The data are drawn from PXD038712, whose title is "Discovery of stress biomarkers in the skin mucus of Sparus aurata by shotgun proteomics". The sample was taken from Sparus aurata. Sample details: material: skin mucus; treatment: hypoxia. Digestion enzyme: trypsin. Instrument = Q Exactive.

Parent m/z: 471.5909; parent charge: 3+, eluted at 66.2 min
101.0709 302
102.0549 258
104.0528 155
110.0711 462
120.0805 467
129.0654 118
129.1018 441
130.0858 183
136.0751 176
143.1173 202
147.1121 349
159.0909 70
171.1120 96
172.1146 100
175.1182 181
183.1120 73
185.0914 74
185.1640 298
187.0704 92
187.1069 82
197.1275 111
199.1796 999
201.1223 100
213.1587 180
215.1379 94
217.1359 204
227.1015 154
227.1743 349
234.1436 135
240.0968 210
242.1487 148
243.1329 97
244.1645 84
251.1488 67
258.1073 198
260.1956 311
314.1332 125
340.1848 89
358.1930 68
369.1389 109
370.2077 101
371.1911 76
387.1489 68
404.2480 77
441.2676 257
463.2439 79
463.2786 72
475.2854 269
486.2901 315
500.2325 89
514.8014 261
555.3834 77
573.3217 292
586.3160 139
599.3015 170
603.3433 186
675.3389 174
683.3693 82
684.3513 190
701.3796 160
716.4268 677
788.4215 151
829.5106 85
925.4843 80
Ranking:
1. VLEQEIQSPELK | confident
Theoretical neutral mass: 1411.7559 Da
Intensity explained: 34%
Bonds covered: 7 of 11
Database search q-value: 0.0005
Protein: Protein S100-A5-like (s100w, A0A671WB74)
Taxon: Sparus aurata
Residues the ladder does not order: V1-L2, E3-E5, P9-E10
Matched peaks:
- 147.1121: y1
- 260.1956: y2
- 486.2901: y4
- 573.3217: y5
- 701.3796: y6
- 213.1587: b2
- 599.3015: b5
- 129.1018: y1-H2O
- 130.0858: y1-NH3
- 683.3693: y6-H2O
- 684.3513: y6-NH3
- 185.1640: a2
- 314.1332: internal-SPE
- 340.1848: internal-PEL
- 369.1389: internal-EQE-H2O
- 371.1911: internal-LEQ
- 387.1489: internal-EQE
- 500.2325: internal-LEQE
- 101.0709: Imm-Q
- 102.0549: Imm-E